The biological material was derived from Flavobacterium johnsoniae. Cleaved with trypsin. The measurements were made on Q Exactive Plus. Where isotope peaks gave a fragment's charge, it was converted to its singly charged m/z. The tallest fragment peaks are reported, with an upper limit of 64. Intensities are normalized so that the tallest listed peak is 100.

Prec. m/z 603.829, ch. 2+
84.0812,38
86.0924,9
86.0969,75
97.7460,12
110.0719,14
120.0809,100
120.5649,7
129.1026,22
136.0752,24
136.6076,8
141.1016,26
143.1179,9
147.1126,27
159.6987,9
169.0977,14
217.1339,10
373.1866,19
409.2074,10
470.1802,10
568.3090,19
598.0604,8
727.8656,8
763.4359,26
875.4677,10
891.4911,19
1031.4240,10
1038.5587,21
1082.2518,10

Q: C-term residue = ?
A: It is lysine (K).

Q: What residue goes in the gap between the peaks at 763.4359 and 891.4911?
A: The peaks are 128.0552 apart, matching glutamine (Q) with residue mass 128.0586.

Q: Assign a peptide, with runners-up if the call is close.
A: APFQLQIFDK (prob. 0.99)

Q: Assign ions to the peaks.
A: 84.0812 imm K-NH3, 86.0969 imm L/I, 120.0809 imm F, 129.1026 y1-H2O, 141.1016 a2, 147.1126 y1, 169.0977 b2, 373.1866 int(PFQ), 409.2074 y3, 568.3090 y9²⁺, 763.4359 y6, 891.4911 y7, 1038.5587 y8